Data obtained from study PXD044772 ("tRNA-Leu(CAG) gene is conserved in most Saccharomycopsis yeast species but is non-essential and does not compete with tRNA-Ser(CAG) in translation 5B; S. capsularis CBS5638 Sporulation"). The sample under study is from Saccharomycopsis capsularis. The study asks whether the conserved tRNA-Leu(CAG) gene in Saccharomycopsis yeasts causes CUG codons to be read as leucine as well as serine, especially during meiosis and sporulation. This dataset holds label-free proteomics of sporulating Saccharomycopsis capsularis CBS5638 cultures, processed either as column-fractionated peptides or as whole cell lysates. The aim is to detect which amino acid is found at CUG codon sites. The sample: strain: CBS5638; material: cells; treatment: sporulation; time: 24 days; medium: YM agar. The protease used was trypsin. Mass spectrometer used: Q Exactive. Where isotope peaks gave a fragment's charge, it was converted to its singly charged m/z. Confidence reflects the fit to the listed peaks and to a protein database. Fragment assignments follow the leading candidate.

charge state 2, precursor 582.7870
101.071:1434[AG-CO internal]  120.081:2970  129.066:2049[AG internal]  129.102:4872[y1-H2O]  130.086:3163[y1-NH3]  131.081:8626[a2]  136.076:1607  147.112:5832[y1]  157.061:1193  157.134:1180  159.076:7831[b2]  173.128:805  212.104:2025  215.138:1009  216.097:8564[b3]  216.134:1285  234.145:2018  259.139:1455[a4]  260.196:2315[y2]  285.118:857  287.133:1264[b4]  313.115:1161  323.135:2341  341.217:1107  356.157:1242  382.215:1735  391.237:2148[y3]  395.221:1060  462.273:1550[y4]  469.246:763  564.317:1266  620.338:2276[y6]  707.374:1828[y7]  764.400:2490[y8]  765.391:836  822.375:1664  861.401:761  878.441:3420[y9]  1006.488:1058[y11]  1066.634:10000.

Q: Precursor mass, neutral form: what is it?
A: With 1.00728 as the proton mass, (m/z − 1.00728) × 2 = 1163.559 Da.

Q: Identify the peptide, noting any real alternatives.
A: SAGANGSSAAMLK
Confidence: very strong, 99%

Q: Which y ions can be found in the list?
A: y1, y2, y3, y4, y6, y7, y8, y9 and y11.

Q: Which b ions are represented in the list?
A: b2, b3 and b4.

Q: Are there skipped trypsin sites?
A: None.

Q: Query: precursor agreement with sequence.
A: theoretical_mz=582.7875; error=-0.9 ppm.